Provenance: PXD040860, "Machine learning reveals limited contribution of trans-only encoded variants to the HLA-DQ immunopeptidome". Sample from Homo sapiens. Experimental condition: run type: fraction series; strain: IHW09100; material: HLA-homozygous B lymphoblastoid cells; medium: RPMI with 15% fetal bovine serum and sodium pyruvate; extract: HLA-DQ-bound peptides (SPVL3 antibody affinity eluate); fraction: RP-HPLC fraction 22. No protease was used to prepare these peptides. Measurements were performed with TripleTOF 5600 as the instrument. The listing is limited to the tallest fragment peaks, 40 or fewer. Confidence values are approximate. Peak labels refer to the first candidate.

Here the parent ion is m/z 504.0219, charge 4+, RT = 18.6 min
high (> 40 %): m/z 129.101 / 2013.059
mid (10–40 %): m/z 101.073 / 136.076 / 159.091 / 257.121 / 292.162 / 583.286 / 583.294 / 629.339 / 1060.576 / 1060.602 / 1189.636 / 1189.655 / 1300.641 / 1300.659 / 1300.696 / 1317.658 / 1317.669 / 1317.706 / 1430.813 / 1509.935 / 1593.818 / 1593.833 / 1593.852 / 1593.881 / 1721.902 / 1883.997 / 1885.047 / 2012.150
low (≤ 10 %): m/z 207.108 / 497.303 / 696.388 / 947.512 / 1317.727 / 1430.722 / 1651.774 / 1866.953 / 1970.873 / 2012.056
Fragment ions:
- y7, 947.512
- y8 +L, 1060.602
- y9 +E, 1189.636
- y10 +Q, 1317.706
- y11 +I, 1430.813
- y12 +Y, 1593.833
- y13 +K, 1721.902
- y14 +Y, 1885.047
- b5, 583.286
- b6 +I, 696.388
- y10-17, 1300.659
- y14-18, 1866.953
- a2, 101.073
- parent, 2013.059
- immonium Y, 136.076
- immonium W, 159.091
Possible identities:
  GAYKYIQELWRKKQSD [99%]
Elemental formula: C92H141N25O26; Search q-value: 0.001; From protein: Large ribosomal subunit protein eL15 (RPL15, P61313); Position in protein: 2-17; Species: Homo sapiens; Measured neutral mass: 2012.058 Da; Stretches of unproven order: G1-A2, W10-D16